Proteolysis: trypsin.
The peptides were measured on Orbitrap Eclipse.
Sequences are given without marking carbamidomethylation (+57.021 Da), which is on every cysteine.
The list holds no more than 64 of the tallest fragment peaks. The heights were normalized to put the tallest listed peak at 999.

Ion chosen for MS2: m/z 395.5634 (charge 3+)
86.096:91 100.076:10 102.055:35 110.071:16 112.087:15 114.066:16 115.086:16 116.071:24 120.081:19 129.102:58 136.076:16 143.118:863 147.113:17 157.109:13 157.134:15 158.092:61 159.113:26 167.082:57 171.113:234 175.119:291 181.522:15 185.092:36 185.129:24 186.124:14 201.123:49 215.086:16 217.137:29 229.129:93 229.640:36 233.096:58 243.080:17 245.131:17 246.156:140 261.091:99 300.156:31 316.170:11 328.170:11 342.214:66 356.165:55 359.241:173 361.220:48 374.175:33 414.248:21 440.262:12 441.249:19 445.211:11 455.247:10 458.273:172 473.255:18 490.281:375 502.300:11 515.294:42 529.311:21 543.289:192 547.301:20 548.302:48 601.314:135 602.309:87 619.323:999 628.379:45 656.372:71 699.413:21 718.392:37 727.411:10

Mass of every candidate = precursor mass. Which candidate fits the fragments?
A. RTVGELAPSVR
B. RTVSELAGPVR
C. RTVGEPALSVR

Best fit: A
Counting the matched b and y ions gives 9 for A, 2 for B and 4 for C.

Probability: 99%
What each peak is: imm L/I at 86.096 | imm E at 102.055 | imm R-NH3 at 112.087 | y(1)-H2O+ at 157.109 | y(1)-NH3+ at 158.092 | y(1)+ at 175.119 | y(4)++ at 229.640 | y(3)+ at 361.220 | b(4)+ at 414.248 | y(4)-H2O+ at 440.262 | y(4)-NH3+ at 441.249 | y(4)+ at 458.273 | a(5)+ at 515.294 | y(5)+ at 529.311 | b(5)+ at 543.289 | a(6)+ at 628.379 | b(6)+ at 656.372 | a(7)+ at 699.413 | b(7)+ at 727.411
Probably mixed in: AVEMLAR (2+, m/z 395.22): b(2)+ at 171.113 | y(2)+ at 246.156 | b(3)+ at 300.156 | y(3)+ at 359.241 | y(4)+ at 490.281 | y(5)+ at 619.323 | y(6)+ at 718.392